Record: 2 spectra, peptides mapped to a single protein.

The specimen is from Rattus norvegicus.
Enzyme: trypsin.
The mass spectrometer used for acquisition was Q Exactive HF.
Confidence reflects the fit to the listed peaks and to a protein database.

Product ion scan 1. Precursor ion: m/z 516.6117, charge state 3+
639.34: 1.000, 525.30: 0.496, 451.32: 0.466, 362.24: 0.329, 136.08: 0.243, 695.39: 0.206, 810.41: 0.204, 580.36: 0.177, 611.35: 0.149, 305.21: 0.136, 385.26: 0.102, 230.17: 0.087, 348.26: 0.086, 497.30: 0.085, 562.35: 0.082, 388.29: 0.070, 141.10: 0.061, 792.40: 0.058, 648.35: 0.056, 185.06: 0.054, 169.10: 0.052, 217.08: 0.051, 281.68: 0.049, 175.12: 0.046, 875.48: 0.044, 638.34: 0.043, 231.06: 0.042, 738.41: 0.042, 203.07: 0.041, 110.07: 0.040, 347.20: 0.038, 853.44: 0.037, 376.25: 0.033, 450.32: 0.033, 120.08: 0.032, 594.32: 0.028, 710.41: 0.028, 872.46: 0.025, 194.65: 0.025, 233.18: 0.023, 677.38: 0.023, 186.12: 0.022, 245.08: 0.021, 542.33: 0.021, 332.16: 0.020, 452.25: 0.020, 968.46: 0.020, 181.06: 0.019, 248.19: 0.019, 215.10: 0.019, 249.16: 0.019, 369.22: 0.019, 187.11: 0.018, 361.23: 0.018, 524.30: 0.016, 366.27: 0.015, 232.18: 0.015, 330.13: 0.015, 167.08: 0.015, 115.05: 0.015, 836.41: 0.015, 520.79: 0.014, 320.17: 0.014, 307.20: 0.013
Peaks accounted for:
451.32: y1
580.36: y2
695.39: y3
810.41: y4
362.24: b1
525.30: b2
639.34: b3
738.41: b4
853.44: b5
968.46: b6
562.35: y2-H2O
281.68: y2-H2O²⁺
677.38: y3-H2O
792.40: y4-H2O
836.41: b5-NH3
497.30: a2
611.35: a3
710.41: a4
187.11: internal-VN(deam)-CO
203.07: internal-N(deam)D-CO
215.10: internal-VN(deam)
217.08: internal-DE-CO
231.06: internal-N(deam)D
245.08: internal-DE
330.13: internal-VN(deam)D
136.08: imm(Y)
305.21: cleaved tag
Proposed sequence: (tmtpro)-GYNVN(deam)DEK(tmtpro) (almost certain, 99%)

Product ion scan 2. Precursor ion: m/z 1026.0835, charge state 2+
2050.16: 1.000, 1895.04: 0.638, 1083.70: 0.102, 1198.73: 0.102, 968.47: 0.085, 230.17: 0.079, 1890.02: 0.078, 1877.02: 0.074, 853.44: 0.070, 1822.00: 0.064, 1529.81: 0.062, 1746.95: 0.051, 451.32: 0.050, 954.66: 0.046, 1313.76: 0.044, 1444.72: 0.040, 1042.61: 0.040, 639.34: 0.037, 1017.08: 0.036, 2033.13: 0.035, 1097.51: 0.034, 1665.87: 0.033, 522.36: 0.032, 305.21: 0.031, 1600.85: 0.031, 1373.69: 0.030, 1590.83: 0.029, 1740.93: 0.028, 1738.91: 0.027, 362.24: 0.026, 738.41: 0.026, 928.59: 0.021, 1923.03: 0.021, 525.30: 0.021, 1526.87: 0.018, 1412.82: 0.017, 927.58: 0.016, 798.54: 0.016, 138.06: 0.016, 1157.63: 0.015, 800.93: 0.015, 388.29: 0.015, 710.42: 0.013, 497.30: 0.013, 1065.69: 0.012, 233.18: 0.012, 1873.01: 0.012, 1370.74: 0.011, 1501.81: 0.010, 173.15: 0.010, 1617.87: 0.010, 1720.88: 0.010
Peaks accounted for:
451.32: y1
522.36: y2
954.66: y3
1083.70: y4
1198.73: y5
1313.76: y6
1412.82: y7
1526.87: y8
362.24: b1
525.30: b2
639.34: b3
738.41: b4
853.44: b5
968.47: b6
1097.51: b7
1529.81: b8
1600.85: b9
800.93: b9²⁺
1065.69: y4-H2O
497.30: a2
710.42: a4
1501.81: a8
1017.08: p-H2O²⁺
305.21: cleaved tag
Proposed sequence: (tmtpro)-GYNVN(deam)DEK(tmtpro)AK(tmtpro) (almost certain, 99%)

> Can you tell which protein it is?
Brain acid soluble protein 1 (Basp1, Q05175).

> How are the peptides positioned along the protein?
GYNVNDEK (11-18), GYNVNDEKAK (11-20).

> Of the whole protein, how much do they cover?
covered=10; length=220 residues; coverage=5%